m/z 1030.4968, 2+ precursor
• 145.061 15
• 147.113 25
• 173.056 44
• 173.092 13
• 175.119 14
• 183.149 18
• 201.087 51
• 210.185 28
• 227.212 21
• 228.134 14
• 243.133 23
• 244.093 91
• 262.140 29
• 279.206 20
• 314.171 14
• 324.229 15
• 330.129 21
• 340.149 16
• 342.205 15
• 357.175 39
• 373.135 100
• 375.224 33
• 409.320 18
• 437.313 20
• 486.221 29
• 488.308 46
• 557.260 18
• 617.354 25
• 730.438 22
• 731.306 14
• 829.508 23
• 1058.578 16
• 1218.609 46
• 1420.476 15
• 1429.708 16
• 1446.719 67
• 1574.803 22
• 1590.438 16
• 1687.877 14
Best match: [Carbamyl]-EAELQDIC[Carbamidomethyl]NDVLELLDK
Est. probability: 99%
Formula: C86H142N22O34S
Error: +0.5 ppm
Explained intensity: 72%
Bonds covered: 14 of 16
Order taken from the database: D6-I7, N9-D10
Annotation: {"145.061": "a1", "147.113": "y1", "173.056": "b1", "173.092": "int(AE-28)", "201.087": "int(AE)", "243.133": "int(EL)", "244.093": "b2", "262.140": "y2", "314.171": "int(AEL)", "342.205": "int(VLE)", "373.135": "b3", "375.224": "y3", "486.221": "b4", "488.308": "y4", "617.354": "y5", "730.438": "y6", "829.508": "y7", "1058.578": "y9", "1218.609": "y10", "1429.708": "y12-17", "1446.719": "y12", "1574.803": "y13", "1687.877": "y14"}

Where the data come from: Sample species: Homo sapiens. Sample details: clinical group: histologically normal; time: adult; material: monocytes; extract: basic reversed-phase peptide fractionation; method: basic reversed-phase fractionation, LTQ Orbitrap Elite; fraction: 05. The experiment used HCD for fragmentation.